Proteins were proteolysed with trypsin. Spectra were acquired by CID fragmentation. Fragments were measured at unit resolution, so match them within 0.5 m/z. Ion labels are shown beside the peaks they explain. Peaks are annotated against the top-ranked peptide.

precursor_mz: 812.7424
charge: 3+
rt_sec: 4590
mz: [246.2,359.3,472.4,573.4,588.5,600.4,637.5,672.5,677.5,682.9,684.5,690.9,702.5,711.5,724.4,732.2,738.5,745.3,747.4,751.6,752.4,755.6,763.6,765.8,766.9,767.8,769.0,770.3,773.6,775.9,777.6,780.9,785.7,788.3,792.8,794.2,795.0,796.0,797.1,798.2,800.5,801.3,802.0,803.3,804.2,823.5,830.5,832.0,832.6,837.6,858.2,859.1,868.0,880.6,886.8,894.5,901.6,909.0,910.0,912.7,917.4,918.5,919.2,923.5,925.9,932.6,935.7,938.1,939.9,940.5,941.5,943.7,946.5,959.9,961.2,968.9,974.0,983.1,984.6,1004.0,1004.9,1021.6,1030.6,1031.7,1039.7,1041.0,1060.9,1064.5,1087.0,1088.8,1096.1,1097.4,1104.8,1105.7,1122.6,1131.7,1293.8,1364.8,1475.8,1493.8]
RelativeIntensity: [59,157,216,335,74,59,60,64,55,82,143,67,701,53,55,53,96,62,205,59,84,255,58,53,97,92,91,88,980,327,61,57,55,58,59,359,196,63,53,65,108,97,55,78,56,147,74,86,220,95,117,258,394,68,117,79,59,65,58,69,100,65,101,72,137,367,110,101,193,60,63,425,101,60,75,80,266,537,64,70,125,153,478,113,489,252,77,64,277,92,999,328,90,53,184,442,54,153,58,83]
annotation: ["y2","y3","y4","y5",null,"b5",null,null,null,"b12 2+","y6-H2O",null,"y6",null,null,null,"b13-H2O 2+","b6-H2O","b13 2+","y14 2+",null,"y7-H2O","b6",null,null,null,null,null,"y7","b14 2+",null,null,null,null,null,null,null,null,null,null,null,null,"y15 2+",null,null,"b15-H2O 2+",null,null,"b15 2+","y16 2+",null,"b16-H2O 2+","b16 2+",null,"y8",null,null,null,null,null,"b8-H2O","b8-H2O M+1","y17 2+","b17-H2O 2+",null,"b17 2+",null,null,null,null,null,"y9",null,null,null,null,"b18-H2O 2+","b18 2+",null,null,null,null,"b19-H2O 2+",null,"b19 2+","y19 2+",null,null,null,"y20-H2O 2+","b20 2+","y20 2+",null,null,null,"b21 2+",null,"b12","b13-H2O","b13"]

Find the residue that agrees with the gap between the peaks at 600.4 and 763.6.
The gap equals 163.2 and corresponds to tyrosine (Y), which has a residue mass of 163.1.

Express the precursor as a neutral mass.
With 1.00728 as the proton mass, (m/z − 1.00728) × 3 = 2435.205 Da.

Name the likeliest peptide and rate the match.
EILDEYATKDDAEGLAETILAR
Match confidence: 99%